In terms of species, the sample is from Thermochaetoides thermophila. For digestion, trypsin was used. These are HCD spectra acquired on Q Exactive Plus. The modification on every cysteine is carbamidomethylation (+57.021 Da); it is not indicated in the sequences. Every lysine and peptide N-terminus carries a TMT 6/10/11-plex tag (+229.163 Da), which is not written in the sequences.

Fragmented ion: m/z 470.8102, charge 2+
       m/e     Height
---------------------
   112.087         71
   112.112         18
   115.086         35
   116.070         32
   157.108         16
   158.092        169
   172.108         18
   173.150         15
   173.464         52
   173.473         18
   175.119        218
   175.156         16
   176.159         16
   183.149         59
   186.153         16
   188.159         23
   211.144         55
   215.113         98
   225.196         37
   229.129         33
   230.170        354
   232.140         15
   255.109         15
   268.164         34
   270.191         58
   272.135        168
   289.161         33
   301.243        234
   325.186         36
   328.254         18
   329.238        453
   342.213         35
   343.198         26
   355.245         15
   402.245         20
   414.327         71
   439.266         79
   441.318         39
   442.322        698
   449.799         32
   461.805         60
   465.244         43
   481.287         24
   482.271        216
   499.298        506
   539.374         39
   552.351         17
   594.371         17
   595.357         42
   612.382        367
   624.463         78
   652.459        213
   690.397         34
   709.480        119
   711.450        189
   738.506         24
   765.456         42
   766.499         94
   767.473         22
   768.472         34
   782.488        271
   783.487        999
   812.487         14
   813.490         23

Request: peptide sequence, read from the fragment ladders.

Precursor record: m/z 470.8102 | charge 2+ | neutral mass 939.606 Da.

Reading from the C-terminal end, the y series starts at water plus a proton (19.018):
y1 175.119: +156.101 = R
y2 232.140: +57.021 = G
y3 289.161: +57.021 = G
y4 402.245: +113.084 = L/I
y5 499.298: +97.053 = P
y6 612.382: +113.084 = L/I
From the last y ion to the whole peptide (MH+): 328.23 = V with the terminal +229.16

From the N-terminus, the b series, with one proton (1.007) as its origin:
b1 329.238: +328.231 = V with the terminal +229.16
b2 442.322: +113.084 = L/I
b3 539.374: +97.052 = P
b4 652.459: +113.085 = L/I
b5 709.480: +57.021 = G
b6 766.499: +57.019 = G
Subtract the last b ion from the whole peptide (MH+, less water): 156.10 = R

The spectrum matches VIPLGGR, whose calculated mass is 939.607 Da. Caveat: nothing in these steps tells L from I.

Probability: 0.99
Assignments:
- 112.087: imm R-NH3
- 157.108: y1-H2O
- 158.092: y1-NH3
- 175.119: y1
- 183.149: internal IP-CO
- 211.144: internal IP
- 215.113: y2-NH3
- 230.170: cleaved tag
- 232.140: y2
- 268.164: internal PLG
- 272.135: y3-NH3
- 289.161: y3
- 301.243: a1
- 325.186: internal PLGG
- 329.238: b1
- 402.245: y4
- 414.327: a2
- 442.322: b2
- 461.805: precursor-H2O++
- 482.271: y5-NH3
- 499.298: y5
- 539.374: b3
- 595.357: y6-NH3
- 612.382: y6
- 624.463: a4
- 652.459: b4
- 709.480: b5
- 738.506: a6
- 766.499: b6